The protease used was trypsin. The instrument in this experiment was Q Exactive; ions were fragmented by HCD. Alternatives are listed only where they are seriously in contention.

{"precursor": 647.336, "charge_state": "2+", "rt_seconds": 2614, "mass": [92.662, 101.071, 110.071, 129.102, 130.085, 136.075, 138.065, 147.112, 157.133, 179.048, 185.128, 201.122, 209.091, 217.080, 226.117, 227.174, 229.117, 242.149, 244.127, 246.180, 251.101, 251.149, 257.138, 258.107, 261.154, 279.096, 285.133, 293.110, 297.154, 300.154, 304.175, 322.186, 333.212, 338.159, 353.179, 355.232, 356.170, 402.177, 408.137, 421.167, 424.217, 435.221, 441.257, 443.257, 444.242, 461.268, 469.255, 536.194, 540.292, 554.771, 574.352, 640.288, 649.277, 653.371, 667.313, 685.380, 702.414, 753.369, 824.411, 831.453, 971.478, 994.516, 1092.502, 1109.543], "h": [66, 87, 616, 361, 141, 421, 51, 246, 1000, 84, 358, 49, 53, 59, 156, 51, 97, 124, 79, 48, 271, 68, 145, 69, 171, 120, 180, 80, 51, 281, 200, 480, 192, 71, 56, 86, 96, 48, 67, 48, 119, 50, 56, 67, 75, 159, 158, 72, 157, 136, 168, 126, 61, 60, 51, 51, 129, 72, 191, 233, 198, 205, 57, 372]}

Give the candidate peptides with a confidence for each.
{"ALDYEQLQSVK": "very strong, 99%"}

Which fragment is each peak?
147.112: y1+ | 246.180: y2+ | 333.212: y3+ | 461.268: y4+ | 574.352: y5+ | 702.414: y6+ | 831.453: y7+ | 994.516: y8+ | 1109.543: y9+ | 185.128: b2+ | 300.154: b3+ | 129.102: y1-H2O+ | 130.085: y1-NH3+ | 443.257: y4-H2O+ | 444.242: y4-NH3+ | 685.380: y6-NH3+ | 157.133: a2+ | 201.122: int LD-CO | 229.117: int LD | 242.149: int QL | 251.101: int DY-CO | 258.107: int EQ | 279.096: int DY | 293.110: int YE | 408.137: int DYE | 421.167: int YEQ | 536.194: int DYEQ | 101.071: Imm-Q | 136.075: Imm-Y
Probable second peptide in the scan: ALHFAISEYNK (2+), giving 261.154: y2+ | 322.186: b3+ | 424.217: y3+ | 469.255: b4+ | 540.292: b5+ | 640.288: y5+ | 653.371: b6+ | 753.369: y6+ | 824.411: y7+ | 971.478: y8+